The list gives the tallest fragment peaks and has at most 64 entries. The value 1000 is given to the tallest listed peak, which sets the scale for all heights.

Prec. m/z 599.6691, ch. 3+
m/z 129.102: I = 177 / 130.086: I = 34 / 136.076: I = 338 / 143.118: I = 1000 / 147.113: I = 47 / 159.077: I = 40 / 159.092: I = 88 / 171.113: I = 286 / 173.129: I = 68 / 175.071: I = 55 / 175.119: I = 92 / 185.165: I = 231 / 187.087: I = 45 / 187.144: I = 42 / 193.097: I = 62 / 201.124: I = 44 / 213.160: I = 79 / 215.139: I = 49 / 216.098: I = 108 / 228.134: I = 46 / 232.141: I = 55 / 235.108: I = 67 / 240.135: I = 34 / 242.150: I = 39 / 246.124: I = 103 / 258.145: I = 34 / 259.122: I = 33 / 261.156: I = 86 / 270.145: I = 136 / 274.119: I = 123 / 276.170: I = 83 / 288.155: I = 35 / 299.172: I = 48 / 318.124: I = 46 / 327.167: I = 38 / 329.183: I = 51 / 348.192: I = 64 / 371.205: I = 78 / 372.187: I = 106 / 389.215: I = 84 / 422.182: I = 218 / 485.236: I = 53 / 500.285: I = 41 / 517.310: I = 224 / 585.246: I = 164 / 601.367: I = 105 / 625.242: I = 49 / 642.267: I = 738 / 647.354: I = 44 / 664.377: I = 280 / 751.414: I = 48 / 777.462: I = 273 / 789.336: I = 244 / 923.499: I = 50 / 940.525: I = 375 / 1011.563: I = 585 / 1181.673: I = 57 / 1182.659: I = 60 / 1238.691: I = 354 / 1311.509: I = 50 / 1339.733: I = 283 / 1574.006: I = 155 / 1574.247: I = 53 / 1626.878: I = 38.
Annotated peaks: 147.113 = y1 +K, 261.156 = y2 +N, 389.215 = y3 +Q, 517.310 = y4 +K, 664.377 = y5 +F, 777.462 = y6 +L, 940.525 = y7 +Y, 1011.563 = y8 +A, 1181.673 = y10 +GI, 1238.691 = y11 +G, 1339.733 = y12 +T, 1626.878 = y15 +SSL, 171.113 = b2 +AV, 258.145 = b3 +S, 129.102 = y1-H2O, 130.086 = y1-NH3, 371.205 = y3-H2O, 372.187 = y3-NH3, 500.285 = y4-NH3, 647.354 = y5-NH3, 923.499 = y7-NH3, 240.135 = b3-H2O, 327.167 = b4-H2O, 143.118 = a2, 159.077 = TG internal, 173.129 = SL-CO internal, 175.071 = SS internal, 187.144 = LT-CO internal, 201.124 = SL internal, 215.139 = LT internal, 216.098 = TGG internal, 228.134 = GGI internal, 235.108 = AY internal, 242.150 = GIA internal, 270.145 = SSL-H2O internal, 276.170 = FK internal, 288.155 = SSL internal, 299.172 = GGIA internal, 329.183 = LTGG internal, 348.192 = IAY internal, 136.076 = imm(Y)
Candidates, best first:
#1 AVSSLTGGIAYLFKQNK (secure)
Formula: C82H133N21O24
Precursor mass error: +1.2 ppm
Bonds covered: 13 of 16
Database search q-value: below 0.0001
Protein: Dihydrolipoyl dehydrogenase (G4VCN8)
Position in protein: 118-134
Likely also present: LVSWYDNEFGYSC[Carbamidomethyl]R [z=3] - 175.119 = y1, 213.160 = b2, 422.182 = y3, 585.246 = y4, 642.267 = y5, 789.336 = y6

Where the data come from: The specimen is from Schistosoma mansoni. Experimental condition: material: esophageal fragment; time: adult, 45 days after mouse infection. The protein sample was treated with trypsin for digestion.